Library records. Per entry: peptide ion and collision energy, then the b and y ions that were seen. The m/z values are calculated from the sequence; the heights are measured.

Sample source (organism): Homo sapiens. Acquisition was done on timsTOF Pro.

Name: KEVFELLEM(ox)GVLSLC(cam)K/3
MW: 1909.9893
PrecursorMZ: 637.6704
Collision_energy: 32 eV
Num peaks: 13
420.228 10 y3
430.250 50 b7^2
507.260 100 y4
568.289 58 b9^2
620.344 55 y5
633.324 81 b5
719.412 83 y6
746.392 56 b13^2
746.408 29 b6
776.433 50 y7
859.492 27 b7
923.469 26 y8
1192.592 68 b10

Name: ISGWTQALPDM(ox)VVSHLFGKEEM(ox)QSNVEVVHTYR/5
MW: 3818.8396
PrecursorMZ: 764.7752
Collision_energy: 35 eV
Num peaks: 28
201.123 94 b2
258.145 92 b3
288.648 55 y4^2
439.230 66 y3
444.224 45 b4
452.238 43 y7^2
545.272 45 b5
558.793 47 y9^2
576.289 100 y4
666.339 60 y11^2
673.330 52 b6
675.357 61 y5
744.367 92 b7
774.426 81 y6
804.378 40 y13^2
857.452 55 b8
876.443 43 b16^2
903.468 65 y7
961.457 81 y16^2
1002.537 31 y8
1034.991 45 y17^2
1069.531 44 b10
1091.533 50 y18^2
1116.580 49 y9
1203.579 12 y20^2
1203.612 12 y10
1302.647 22 y22^2
1309.125 42 b23^2

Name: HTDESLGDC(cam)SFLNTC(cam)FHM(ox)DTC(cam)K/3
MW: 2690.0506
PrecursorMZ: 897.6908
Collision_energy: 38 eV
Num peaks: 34
239.114 24 b2
342.153 69 b6^2
354.141 53 b3
404.160 61 y6^2
408.191 28 y3
428.178 92 b8^2
523.218 23 y4
557.709 59 y8^2
570.215 69 b5
608.233 63 y9^2
625.243 49 b11^2
665.255 58 y10^2
670.253 9 y5
683.299 62 b6
740.321 22 b7
789.330 28 b14^2
807.312 40 y6
838.847 100 y13^2
855.348 39 b8
918.862 33 y14^2
954.381 36 y7
1011.409 53 b17^2
1015.379 10 b9
1061.428 36 y17^2
1102.411 27 b10
1104.944 39 y18^2
1142.441 46 b19^2
1169.466 45 y19^2
1215.459 34 y9
1226.979 21 y20^2
1249.479 31 b11
1272.980 24 b21^2
1329.502 41 y10
1442.586 21 y11

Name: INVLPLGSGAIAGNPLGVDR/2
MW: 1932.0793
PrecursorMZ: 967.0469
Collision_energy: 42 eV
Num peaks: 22
228.134 22 b2
290.146 39 y2
327.203 100 b3
440.287 46 b4
446.236 37 y4
537.340 11 b5
650.424 24 b6
656.373 51 y6
707.445 14 b7
770.416 29 y7
794.477 5 b8
827.437 23 y8
898.474 21 y9
1011.558 31 y10
1035.620 12 b11
1106.657 26 b12
1139.617 10 y12
1163.678 23 b13
1226.649 28 y13
1283.670 23 y14
1396.754 20 y15
1493.807 13 y16

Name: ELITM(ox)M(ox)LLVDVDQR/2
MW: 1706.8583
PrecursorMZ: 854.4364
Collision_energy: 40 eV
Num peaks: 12
303.178 18 y2
356.218 37 b3
418.204 25 y3
517.273 30 y4
632.300 100 y5
731.368 44 y6
751.336 47 b6
844.452 30 y7
957.536 26 y8
977.505 6 b8
1104.572 22 y9
1191.600 25 b10

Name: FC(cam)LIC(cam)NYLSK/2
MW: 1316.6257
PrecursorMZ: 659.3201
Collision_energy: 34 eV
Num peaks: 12
234.145 17 y2
308.106 62 b2
347.229 53 y3
421.190 76 b3
510.292 47 y4
534.274 20 b4
624.335 61 y5
694.305 16 b5
784.366 100 y6
897.450 88 y7
1010.534 30 y8
1170.565 41 y9